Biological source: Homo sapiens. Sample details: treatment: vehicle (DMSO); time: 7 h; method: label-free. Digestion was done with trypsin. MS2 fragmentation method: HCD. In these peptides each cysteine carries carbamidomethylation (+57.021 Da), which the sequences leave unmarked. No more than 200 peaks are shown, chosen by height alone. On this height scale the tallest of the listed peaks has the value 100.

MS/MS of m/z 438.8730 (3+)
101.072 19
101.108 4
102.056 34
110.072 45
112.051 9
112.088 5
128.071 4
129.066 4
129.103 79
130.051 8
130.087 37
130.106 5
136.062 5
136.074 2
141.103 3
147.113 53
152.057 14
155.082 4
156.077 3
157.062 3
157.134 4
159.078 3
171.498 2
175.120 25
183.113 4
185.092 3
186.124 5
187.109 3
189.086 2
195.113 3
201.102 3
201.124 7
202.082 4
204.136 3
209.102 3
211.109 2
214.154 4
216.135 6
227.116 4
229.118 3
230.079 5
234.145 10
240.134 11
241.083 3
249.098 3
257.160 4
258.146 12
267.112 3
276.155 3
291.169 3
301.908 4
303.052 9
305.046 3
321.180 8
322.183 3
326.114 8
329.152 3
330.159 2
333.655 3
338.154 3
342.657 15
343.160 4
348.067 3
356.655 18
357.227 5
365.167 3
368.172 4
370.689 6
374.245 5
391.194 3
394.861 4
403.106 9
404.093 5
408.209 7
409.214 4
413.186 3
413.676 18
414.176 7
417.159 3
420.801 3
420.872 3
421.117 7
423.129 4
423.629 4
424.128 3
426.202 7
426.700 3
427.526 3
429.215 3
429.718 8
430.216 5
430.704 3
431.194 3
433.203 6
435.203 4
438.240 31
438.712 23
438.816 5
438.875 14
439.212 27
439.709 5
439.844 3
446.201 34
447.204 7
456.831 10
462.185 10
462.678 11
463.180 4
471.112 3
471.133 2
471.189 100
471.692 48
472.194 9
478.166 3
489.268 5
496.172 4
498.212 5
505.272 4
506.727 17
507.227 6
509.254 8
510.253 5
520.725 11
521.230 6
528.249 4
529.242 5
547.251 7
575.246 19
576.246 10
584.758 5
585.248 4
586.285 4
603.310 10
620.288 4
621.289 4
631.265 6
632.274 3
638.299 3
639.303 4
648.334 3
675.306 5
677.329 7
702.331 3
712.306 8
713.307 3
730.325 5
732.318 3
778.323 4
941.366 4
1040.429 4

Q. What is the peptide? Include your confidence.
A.
#1 SRSDEHNDVQK | secure

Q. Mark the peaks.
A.
- 101.072: immonium Q
- 101.108: immonium K
- 102.056: immonium E
- 110.072: immonium H
- 112.088: immonium R-NH3
- 129.103: y1-H2O
- 130.087: y1-NH3
- 130.106: y1-H2O isotope
- 147.113: y1
- 202.082: ND-CO internal
- 227.116: b2-NH3
- 230.079: ND internal
- 249.098: EH-H2O internal
- 257.160: y2-H2O
- 258.146: y2-NH3
- 267.112: EH internal
- 343.160: DVQ internal
- 356.655: b6 2+
- 370.689: y6 2+
- 374.245: y3
- 413.676: b7 2+
- 414.176: b7 2+ isotope
- 426.202: y7-H2O 2+
- 426.700: y7-H2O 2+ isotope
- 433.203: precursor-NH3 3+
- 435.203: y7 2+
- 438.875: precursor 3+
- 446.201: b4
- 447.204: b4 isotope
- 462.185: b8-H2O 2+
- 462.678: b8-NH3 2+
- 463.180: b8-NH3 2+ isotope
- 471.189: b8 2+
- 471.692: b8 2+ isotope
- 472.194: b8 2+ 2nd isotope
- 489.268: y4
- 520.725: b9 2+
- 521.230: b9 2+ isotope
- 547.251: a5
- 575.246: b5
- 576.246: b5 isotope
- 584.758: b10 2+
- 586.285: y5-NH3
- 603.310: y5
- 712.306: b6
- 713.307: b6 isotope
- 941.366: b8
- 1040.429: b9

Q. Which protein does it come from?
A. Utrophin (UTRN, P46939), residues 24 to 34.

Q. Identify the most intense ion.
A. The ion at m/z 471.189 is b8 2+, corresponding to the first 8 residues (SRSDEHND), charge 2+.

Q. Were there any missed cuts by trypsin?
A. 1, after R2.

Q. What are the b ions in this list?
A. b4, b5, b6, b7, b8, b9 and b10.